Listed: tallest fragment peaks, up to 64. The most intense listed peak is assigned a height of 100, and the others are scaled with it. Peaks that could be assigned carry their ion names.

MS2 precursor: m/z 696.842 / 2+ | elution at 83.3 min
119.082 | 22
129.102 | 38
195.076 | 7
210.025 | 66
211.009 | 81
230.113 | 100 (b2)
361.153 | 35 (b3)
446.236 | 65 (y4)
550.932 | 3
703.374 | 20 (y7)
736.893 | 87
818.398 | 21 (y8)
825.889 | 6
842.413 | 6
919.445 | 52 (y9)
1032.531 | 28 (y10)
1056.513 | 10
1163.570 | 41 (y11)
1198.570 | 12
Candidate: TQMLTDSAVPSSR [99%]
Mods: none
Formula: C56H97N17O22S
Calculated monoisotopic mass: 1391.6715 Da
Backbone bonds with an ion: 6 of 12
Protein: Lipoprotein (PP_1322, Q88N90)
Protein positions: 135-147
Organism: Pseudomonas putida
Measured neutral mass: 1391.669 Da

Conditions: The biological material was derived from Pseudomonas putida KT2440. The sample: strain: PaW85 (KT2440 isogenic); material: whole cells; genotype: wild type; medium: M9 glucose + casamino acids; time: mid-log phase. Cleavage enzyme: trypsin. The instrument in this experiment was LTQ Orbitrap XL.